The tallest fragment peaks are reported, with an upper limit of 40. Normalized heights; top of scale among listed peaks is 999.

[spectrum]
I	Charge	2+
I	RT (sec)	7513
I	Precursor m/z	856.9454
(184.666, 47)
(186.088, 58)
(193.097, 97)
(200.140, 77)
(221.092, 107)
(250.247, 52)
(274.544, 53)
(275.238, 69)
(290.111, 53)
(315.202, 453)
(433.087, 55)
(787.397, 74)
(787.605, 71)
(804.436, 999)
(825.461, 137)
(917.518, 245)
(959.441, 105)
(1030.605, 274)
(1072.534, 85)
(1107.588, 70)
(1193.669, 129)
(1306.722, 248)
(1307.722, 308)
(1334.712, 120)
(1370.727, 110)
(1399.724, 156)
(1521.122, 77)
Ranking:
- GYANNYLIPQGYAIR (90%)
Modifications: none; Chemical formula: C79H117N21O22; Calculated mass: 1711.8682 Da; From protein: Large ribosomal subunit protein bL9 (rplI, Q8KAM4); Location: 24-38; Protein's organism: Chlorobaculum tepidum; Observed mass: 1711.876 Da; Cleavage: one end was not made by the enzyme; Order not fixed by the main ion series: G1-Y2, A3-N4, P9-R15
Ions assigned:
- y7, 804.44
- y11, 1307.72
- y9, 1030.61
- y8, 917.52
- y10, 1193.67
- b2, 221.09
- a2, 193.10
- AN internal, 186.09

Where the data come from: Species: Chlorobaculum tepidum TLS. Experimental condition: material: whole cell lysate; time: 40 hours post incubation. Peptides were generated by digestion with trypsin. Fragmentation was carried out by HCD.